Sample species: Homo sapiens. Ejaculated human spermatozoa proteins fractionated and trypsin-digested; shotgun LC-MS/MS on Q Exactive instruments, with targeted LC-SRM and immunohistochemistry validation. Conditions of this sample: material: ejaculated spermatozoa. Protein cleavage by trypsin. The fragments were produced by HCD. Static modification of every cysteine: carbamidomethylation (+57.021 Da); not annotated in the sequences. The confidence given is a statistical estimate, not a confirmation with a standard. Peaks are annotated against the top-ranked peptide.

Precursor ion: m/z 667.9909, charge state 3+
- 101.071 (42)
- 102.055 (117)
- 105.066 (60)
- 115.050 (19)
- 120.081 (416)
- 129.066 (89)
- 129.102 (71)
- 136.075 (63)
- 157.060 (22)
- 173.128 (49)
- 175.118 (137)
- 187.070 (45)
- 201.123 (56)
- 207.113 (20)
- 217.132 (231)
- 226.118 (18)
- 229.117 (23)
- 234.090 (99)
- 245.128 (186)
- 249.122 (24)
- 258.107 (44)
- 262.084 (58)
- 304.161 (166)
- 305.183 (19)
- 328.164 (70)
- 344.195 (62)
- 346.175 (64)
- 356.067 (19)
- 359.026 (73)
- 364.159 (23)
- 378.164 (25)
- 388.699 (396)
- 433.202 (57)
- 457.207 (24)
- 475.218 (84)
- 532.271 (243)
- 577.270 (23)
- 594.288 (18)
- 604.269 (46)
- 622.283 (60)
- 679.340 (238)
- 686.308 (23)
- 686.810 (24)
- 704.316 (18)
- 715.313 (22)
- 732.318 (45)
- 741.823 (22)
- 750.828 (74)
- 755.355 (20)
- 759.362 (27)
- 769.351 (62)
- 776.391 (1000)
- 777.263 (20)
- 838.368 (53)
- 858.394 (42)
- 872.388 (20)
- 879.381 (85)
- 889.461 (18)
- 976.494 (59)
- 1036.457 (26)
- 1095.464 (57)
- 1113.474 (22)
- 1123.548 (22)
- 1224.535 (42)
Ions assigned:
- y1, 175.118
- y2, 304.161
- y3, 433.202
- y4, 532.271
- y5, 679.340
- y6, 776.391
- y6^2+, 388.699
- b2, 129.066
- b3, 258.107
- b7, 732.318
- b8, 879.381
- b10, 1113.474
- y6-NH3, 759.362
- b10-H2O, 1095.464
- a2, 101.071
- int(SI-CO), 173.128
- int(GE), 187.070
- int(SI), 201.123
- int(PF-CO), 217.132
- int(VE), 229.117
- int(PF), 245.128
- int(FT), 249.122
- int(PFT-H2O), 328.164
- int(PFV), 344.195
- int(PFT), 346.175
- int(FTE), 378.164
- int(EPFT), 475.218
- int(PFTEF), 622.283
- int(PFTEFF), 769.351
- imm E, 102.055
- imm F, 120.081
Candidate: AGEPFTEFFSIPFVEER
Conf.: confident
Modifications: none; Chemical formula: C95H132N20O28; Share of listed intensity explained: 78%; Backbone bonds with an ion: 11 of 16; From protein: IQ domain-containing protein K (IQCK, Q8N0W5); Protein positions: 182-198; Order not fixed by the main ion series: A1-G2, P4-E7, F9-S10